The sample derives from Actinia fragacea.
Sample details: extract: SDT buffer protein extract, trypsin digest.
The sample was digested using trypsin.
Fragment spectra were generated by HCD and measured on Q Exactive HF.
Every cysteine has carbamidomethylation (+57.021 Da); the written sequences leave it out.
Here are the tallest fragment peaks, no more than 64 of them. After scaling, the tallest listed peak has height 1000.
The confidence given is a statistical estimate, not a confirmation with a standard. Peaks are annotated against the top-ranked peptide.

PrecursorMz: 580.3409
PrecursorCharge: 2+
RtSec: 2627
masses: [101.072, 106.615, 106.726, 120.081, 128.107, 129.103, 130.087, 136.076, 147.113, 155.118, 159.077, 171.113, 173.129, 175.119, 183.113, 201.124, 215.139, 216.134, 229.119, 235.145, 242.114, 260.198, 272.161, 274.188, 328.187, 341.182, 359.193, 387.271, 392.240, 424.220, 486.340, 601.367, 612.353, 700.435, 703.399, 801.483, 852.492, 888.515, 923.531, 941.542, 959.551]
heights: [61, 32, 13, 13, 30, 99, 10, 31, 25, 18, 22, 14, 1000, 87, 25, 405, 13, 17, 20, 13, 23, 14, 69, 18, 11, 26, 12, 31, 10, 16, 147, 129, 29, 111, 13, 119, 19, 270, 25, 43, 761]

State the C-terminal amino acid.
Arginine [R].

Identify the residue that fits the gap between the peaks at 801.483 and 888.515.
The gap comes to 87.032. The residue that fits is serine (S), residue mass 87.032.

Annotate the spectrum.
  175.12 y1
  274.19 y2
  387.27 y3
  486.34 y4
  601.37 y5
  700.44 y6
  801.48 y7
  888.52 y8
  959.55 y9
  201.12 b2
  272.16 b3
  359.19 b4
  392.24 y7-H2O^2
  941.54 y9-H2O
  183.11 b2-H2O
  341.18 b4-H2O
  173.13 a2
  159.08 AS internal
  171.11 VA internal
  328.19 DVL internal

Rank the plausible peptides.
TVASTVDVLVR
Reliability: 0.99

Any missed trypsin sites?
No missed sites.